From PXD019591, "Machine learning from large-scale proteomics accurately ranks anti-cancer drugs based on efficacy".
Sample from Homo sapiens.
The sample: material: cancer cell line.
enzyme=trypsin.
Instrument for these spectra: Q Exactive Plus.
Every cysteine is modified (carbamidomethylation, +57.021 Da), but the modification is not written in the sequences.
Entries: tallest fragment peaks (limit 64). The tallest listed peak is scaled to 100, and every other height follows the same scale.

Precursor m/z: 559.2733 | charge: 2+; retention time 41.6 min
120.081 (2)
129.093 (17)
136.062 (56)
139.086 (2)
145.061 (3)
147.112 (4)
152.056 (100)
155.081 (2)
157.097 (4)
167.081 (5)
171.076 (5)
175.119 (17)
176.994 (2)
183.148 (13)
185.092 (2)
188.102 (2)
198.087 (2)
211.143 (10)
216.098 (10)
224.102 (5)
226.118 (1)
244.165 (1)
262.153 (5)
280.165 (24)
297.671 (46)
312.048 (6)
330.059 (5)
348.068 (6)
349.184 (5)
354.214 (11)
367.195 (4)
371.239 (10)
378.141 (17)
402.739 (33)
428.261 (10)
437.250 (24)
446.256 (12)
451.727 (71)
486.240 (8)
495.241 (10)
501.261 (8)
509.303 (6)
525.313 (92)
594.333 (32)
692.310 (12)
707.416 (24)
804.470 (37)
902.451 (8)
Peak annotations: 175.119 y1 +R, 371.239 y3 +PV, 428.261 y4 +G, 525.313 y5 +P, 692.310 y6 +S(+79.97), 902.451 y8 +PL, 451.727 y8^2, 495.241 y9^2 +S, 216.098 b3 +AGS, 354.214 y3-17, 594.333 y6-98, 297.671 y6-98^2, 707.416 y7-98, 804.470 y8-98, 402.739 y8-98^2, 446.256 y9-98^2, 486.240 y9-18^2, 198.087 b3-18, 188.102 a3, 145.061 int(GS), 155.081 int(PG), 157.097 int(SP-28), 167.081 int(SP-18), 183.148 int(PL-28), 185.092 int(SP), 211.143 int(PL), 378.141 int(PLS(+79.97))
Best hit: AGSPLS(+79.97)PGPVR - 99%
PTMs: phosphorylation on S6 | Elemental formula: C45H77N14O17P | Share of listed intensity explained: 64% | Cleavages seen: 7 of 10 | Source protein: Insulin receptor substrate 2 (IRS2, Q9Y4H2) | Protein positions: 386-396